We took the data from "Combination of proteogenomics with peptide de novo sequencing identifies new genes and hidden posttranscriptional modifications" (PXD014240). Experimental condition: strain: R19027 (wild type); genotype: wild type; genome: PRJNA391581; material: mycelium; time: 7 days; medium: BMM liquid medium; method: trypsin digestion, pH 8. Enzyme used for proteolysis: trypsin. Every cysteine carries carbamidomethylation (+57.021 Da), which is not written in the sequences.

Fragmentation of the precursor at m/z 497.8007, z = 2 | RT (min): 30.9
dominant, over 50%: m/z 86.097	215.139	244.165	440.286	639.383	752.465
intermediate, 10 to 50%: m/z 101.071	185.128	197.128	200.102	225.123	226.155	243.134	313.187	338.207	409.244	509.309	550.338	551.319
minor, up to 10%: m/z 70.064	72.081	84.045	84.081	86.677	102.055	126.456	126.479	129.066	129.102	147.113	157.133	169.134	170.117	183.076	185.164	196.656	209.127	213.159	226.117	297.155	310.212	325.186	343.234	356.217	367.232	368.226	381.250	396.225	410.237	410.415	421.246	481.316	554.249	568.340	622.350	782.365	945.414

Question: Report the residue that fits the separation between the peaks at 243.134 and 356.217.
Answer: Here the gap is 113.083, a match for leucine or isoleucine (L/I) with its residue mass of 113.084.

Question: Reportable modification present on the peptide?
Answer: None to report.

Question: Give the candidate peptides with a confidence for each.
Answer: EILAQPVPK - high

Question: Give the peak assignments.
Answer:
y1 147.113
y2 244.165
y3 343.234
y4 440.286
y5 568.340
y6 639.383
y7 752.465
b2 243.134
b3 356.217
y1-H2O 129.102
y2-H2O 226.155
y5-NH3 551.319
y6-NH3 622.350
y7-NH3 2+ 368.226
b2-H2O 225.123
b3-H2O 338.207
b4-H2O 409.244
a1 102.055
a2 215.139
internal LA-CO 157.133
internal PV-CO 169.134
internal LA 185.128
internal PV 197.128
internal AQ 200.102
internal QP 226.117
internal AQP 297.155
internal LAQ 313.187
internal QPV 325.186
internal AQPV 396.225
internal LAQP 410.237
immonium P 70.064
immonium V 72.081
immonium E-H2O 84.045
immonium K-NH3 84.081
immonium L/I 86.097
immonium Q 101.071